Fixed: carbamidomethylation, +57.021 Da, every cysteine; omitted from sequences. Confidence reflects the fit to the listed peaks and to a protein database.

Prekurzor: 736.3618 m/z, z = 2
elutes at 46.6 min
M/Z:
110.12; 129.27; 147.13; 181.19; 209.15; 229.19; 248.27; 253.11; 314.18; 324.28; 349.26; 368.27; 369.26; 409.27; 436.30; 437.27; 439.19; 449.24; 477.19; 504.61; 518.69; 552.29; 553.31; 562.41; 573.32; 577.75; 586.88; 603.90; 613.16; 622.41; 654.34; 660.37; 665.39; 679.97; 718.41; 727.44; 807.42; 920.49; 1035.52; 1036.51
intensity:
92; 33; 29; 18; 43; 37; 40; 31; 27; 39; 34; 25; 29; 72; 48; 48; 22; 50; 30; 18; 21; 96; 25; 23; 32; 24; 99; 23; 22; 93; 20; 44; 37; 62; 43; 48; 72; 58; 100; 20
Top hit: IDAHDIFSHSTTK
Match confidence: almost certain
Other candidates: none found
Modifications: none
Molecular formula: C64H98N18O22
Monoisotopic mass: 1470.7103 Da
Error: -0.9 ppm
Share of listed intensity explained: 73%
Bond coverage: 12 of 12
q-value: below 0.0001
Residues the ladder does not order: none
Peaks accounted for:
y9: 1035.52
y10++: 586.88
b5: 552.29
y11++: 622.41
Imm-H: 110.12
a4: 409.27
y7: 807.42
y12++: 679.97
y8: 920.49
b4: 437.27
y4: 436.30
prec-H2O++: 727.44
y6: 660.37
y2: 248.27
b6: 665.39
b2: 229.19
y3: 349.26
y5: 573.32
y1: 147.13
b5 13C: 553.31
b11-H2O++: 603.90
b10++: 562.41
y9++ or b9++: 518.69
b12-H2O++: 654.34

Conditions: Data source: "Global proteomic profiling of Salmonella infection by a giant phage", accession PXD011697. Cells pelleted, boiled in SDS buffer, separated on 12% SDS-PAGE, each lane cut into six slices, reduced (TCEP), alkylated (iodoacetamide), trypsin digested in gel; HPLC-ESI-MS/MS on Orbitrap Fusion Lumos. Recorded for this sample: organism: Salmonella enterica serovar Typhimurium; material: cells; medium: M9CA medium with glucose. Protein digestion was performed with trypsin. For these measurements the instrument was Orbitrap Fusion Lumos. Fragments were measured at unit resolution, so match them within 0.5 m/z.